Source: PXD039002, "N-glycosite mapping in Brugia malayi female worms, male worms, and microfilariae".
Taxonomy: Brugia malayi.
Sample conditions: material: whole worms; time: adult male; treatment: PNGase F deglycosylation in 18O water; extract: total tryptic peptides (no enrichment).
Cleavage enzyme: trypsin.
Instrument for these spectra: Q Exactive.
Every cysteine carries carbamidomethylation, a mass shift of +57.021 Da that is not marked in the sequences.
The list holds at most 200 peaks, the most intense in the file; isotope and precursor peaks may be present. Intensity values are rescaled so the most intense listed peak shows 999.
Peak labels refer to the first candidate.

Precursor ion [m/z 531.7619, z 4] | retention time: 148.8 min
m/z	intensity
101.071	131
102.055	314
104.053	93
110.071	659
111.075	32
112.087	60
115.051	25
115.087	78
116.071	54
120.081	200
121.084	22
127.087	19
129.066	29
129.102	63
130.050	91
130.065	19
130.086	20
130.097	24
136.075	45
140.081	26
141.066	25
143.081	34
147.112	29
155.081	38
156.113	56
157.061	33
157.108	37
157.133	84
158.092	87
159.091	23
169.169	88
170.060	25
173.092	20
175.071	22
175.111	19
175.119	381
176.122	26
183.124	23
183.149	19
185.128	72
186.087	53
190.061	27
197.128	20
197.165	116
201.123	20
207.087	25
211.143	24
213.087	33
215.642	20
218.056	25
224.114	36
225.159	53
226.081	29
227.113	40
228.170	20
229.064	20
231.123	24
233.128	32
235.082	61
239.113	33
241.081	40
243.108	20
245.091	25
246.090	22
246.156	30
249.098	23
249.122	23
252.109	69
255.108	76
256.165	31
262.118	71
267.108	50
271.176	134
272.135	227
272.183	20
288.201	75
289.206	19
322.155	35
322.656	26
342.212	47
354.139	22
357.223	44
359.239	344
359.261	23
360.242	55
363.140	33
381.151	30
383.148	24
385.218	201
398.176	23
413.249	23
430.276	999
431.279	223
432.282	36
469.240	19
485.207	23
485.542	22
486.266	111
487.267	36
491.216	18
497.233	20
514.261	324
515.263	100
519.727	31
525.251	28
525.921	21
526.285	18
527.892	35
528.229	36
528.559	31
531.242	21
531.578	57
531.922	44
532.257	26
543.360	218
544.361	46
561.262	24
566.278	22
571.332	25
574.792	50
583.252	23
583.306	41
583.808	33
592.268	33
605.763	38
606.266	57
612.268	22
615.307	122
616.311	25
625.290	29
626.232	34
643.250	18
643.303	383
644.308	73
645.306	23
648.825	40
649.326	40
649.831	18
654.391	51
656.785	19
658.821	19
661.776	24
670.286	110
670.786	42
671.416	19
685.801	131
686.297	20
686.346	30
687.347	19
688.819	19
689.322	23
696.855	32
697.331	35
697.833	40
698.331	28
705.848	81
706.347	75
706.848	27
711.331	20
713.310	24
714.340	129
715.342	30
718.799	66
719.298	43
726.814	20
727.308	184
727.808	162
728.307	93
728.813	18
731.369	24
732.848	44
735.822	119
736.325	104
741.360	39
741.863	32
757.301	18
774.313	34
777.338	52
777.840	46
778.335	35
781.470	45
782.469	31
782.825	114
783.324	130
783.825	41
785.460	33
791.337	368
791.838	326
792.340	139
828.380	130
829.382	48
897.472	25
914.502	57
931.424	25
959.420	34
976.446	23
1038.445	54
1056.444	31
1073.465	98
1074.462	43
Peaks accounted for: 175.119 is y1 | 288.201 is y2 | 359.239 is y3 | 430.276 is y4 | 215.642 is y4^2 | 543.360 is y5 | 272.183 is y5^2 | 671.416 is y6 | 785.460 is y7 | 914.502 is y8 | 526.285 is y9^2 | 583.306 is y10^2 | 648.825 is y11^2 | 705.848 is y12^2 | 741.360 is y13^2 | 272.135 is b2 | 385.218 is b3 | 514.261 is b4 | 643.303 is b5 | 322.155 is b5^2 | 714.340 is b6 | 828.380 is b7 | 959.420 is b8 | 1073.465 is b9 | 605.763 is b10^2 | 670.286 is b11^2 | 727.308 is b12^2 | 485.207 is b12^3 | 791.337 is b13^2 | 527.892 is b13^3 | 157.108 is y1-H2O | 158.092 is y1-NH3 | 271.176 is y2-NH3 | 342.212 is y3-NH3 | 413.249 is y4-NH3 | 654.391 is y6-NH3 | 897.472 is y8-NH3 | 574.792 is y10-NH3^2 | 697.331 is y12-NH3^2 | 732.848 is y13-NH3^2 | 255.108 is b2-NH3 | 497.233 is b4-NH3 | 249.122 is b4-NH3^2 | 625.290 is b5-H2O | 1056.444 is b9-NH3 | 661.776 is b11-NH3^2 | 718.799 is b12-NH3^2 | 782.825 is b13-NH3^2 | 357.223 is a3 | 486.266 is a4 | 615.307 is a5 | 686.346 is a6 | 931.424 is a8 | 115.087 is AA-CO internal | 143.081 is AA internal | 157.133 is LA-CO internal | 185.128 is LA internal | 186.087 is AN internal | 224.114 is NH-CO internal | 239.113 is HE-CO internal | 243.108 is NQ internal | 246.090 is NM internal | 249.098 is HE-H2O internal | 252.109 is NH internal | 256.165 is LAA internal | 267.108 is HE internal | 363.140 is NHE-H2O internal | 381.151 is NHE internal | 383.148 is MNH internal | 101.071 is imm. Q | 102.055 is imm. E | 104.053 is imm. M | 110.071 is imm. H | 112.087 is imm. R-NH3 | 111.075 is imm. H iso1 | 176.122 is y1 iso1 | 289.206 is y2 iso1 | 322.656 is b5^2 iso1 | 360.242 is y3 iso1 | 431.279 is y4 iso1 | 432.282 is y4 iso2 | 485.542 is b12^3 iso1 | 487.267 is a4 iso1 | 515.263 is b4 iso1 | 528.229 is b13^3 iso1 | 528.559 is b13^3 iso2 | 544.361 is y5 iso1 | 583.808 is y10^2 iso1 | 606.266 is b10^2 iso1 | 616.311 is a5 iso1 | 644.308 is b5 iso1 | 645.306 is b5 iso2 | 649.326 is y11^2 iso1 | 649.831 is y11^2 iso2 | 670.786 is b11^2 iso1 | 687.347 is a6 iso1 | 697.833 is y12-NH3^2 iso1 | 698.331 is y12-NH3^2 iso2 | 706.347 is y12^2 iso1 | 706.848 is y12^2 iso2 | 715.342 is b6 iso1 | 719.298 is b12-NH3^2 iso1 | 727.808 is b12^2 iso1 | 728.307 is b12^2 iso2 | 728.813 is b12^2 iso3 | 741.863 is y13^2 iso1 | 783.324 is b13-NH3^2 iso1 | 783.825 is b13-NH3^2 iso2 | 791.838 is b13^2 iso1 | 792.340 is b13^2 iso2 | 829.382 is b7 iso1 | 1074.462 is b9 iso1
Rank 1: RDLEEANMNHENQLAAIR
Estimated confidence: 99%
Elemental formula: C86H142N30O31S
Monoisotopic mass: 2123.0178 Da
Mass error: +0.3 ppm
Explained intensity: 76%
Bonds covered: 16 of 17
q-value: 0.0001
Observed mass: 2123.018 Da
Order not shown by the fragments: R1-D2